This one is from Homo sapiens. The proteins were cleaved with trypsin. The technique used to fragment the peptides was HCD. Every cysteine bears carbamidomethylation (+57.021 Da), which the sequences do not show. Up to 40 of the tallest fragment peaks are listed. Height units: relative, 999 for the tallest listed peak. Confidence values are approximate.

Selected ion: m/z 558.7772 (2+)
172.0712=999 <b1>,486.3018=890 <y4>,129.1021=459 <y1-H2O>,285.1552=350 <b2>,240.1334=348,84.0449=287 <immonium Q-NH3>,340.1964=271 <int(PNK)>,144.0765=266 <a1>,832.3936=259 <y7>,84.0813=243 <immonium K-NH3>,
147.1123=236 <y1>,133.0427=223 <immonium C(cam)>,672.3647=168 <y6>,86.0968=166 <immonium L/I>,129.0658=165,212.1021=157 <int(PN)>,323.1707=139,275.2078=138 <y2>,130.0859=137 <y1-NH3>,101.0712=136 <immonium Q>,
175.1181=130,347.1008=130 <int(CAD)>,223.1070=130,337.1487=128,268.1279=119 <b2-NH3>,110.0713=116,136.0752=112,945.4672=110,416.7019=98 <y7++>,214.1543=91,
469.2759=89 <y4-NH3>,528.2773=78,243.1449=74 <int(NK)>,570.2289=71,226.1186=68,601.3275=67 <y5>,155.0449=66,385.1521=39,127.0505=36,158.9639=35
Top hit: (+43.01)-QICADPNKK
Probability: 0.99
Modified residues: carbamylation on the N-terminus
Theoretical neutral mass: 1115.5393 Da
Precursor error: +0.5 ppm
Matched intensity: 76%
Source protein: C-C motif chemokine 18 (CCL18, P55774)
Protein's organism: Homo sapiens
Precursor neutral mass: 1115.540 Da